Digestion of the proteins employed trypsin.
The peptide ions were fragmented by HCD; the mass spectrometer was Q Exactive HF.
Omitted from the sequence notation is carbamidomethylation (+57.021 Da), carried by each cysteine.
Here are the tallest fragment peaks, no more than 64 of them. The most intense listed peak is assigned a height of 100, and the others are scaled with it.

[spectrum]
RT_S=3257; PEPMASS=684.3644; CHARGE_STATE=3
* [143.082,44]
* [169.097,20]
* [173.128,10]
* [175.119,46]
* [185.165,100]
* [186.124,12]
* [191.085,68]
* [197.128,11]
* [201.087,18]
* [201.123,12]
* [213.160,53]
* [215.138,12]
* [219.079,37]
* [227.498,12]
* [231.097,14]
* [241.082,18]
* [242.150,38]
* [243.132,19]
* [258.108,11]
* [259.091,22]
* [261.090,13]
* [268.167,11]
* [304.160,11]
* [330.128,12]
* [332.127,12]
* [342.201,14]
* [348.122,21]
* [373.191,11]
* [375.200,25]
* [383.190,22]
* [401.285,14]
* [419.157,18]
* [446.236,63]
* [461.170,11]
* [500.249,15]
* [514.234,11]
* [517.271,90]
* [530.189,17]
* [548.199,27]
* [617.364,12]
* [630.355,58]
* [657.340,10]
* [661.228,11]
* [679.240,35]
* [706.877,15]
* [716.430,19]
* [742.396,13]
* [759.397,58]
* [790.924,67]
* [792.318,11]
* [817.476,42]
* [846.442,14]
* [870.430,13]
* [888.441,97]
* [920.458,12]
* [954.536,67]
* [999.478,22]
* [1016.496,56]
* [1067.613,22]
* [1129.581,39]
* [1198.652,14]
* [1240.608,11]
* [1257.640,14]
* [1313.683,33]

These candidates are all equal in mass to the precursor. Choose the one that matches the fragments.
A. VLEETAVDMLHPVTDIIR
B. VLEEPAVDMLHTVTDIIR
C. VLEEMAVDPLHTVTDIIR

Best fit: B

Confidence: 0.99
Marked peaks:
175.119 y1
185.165 a2
213.160 b2
268.167 int PAV
342.201 b3
383.190 int PAVD
401.285 y3
514.234 int PAVDM
617.364 y5
657.340 y11++
706.877 y12++
716.430 y6
742.396 y13++
759.397 b14-H2O++
790.924 y14++
817.476 y7
846.442 y15-H2O++
954.536 y8
1067.613 y9
1198.652 y10
1313.683 y11